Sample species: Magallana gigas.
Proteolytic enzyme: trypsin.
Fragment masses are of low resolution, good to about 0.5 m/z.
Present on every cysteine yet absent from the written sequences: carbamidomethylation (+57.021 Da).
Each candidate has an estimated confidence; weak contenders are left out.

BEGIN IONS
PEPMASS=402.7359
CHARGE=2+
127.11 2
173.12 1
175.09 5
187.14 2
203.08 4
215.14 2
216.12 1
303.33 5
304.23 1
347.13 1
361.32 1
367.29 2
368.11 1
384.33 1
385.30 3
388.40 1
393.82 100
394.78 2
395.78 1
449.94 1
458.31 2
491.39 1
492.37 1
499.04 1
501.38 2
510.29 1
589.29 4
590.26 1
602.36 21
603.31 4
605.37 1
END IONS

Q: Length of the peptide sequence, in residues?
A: 7 amino acid residues.

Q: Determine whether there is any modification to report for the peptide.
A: No modification to report.

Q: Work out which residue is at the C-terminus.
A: Lysine, K.

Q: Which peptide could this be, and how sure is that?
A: AMTLQLK (good)

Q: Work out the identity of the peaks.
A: a2 175.09 | b2 203.08 | prec-H2O^2 393.82 | y4 501.38 | y5 602.36 | y5 M+1 603.31

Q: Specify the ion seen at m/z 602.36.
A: The peak at m/z 602.36 is the ion y5, which here means the last 5 residues (TLQLK), charge 1+.

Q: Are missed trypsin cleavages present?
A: The peptide contains none.

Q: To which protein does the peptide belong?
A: Small ribosomal subunit protein mS35 mitochondrial conserved domain-containing protein (A0A8W8JKB5), residues 219 to 225.